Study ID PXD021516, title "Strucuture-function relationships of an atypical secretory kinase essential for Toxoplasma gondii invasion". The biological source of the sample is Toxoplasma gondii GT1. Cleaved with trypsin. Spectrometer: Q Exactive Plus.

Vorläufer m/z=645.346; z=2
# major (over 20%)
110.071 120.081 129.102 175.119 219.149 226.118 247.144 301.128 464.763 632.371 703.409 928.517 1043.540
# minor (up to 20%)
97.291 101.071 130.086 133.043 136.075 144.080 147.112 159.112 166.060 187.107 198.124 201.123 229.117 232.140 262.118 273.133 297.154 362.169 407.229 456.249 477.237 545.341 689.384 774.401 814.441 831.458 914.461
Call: FVDPQASSLIGR
Estimated probability: 0.99
PTMs: none
Chemical formula: C57H92N16O18
Backbone bonds with an ion: 8 of 11
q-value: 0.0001
Protein match: Transmembrane protein (TGGT1_225320, S7W5C8)
Protein positions: 308-319
Precursor neutral mass: 1288.677 Da
Peak annotations: y1 at 175.119, y2 at 232.140, y5 at 545.341, y6 at 632.371, y7 at 703.409, y8 at 831.458, y9 at 928.517, y9^2+ at 464.763, y10 at 1043.540, b2 at 247.144, b3 at 362.169, y8-NH3 at 814.441, y8-H2O^2+ at 407.229, y9-NH3^2+ at 456.249, a2 at 219.149, internal-PQ-CO at 198.124, internal-SL at 201.123, internal-PQ at 226.118, internal-PQA at 297.154, imm Q at 101.071, imm F at 120.081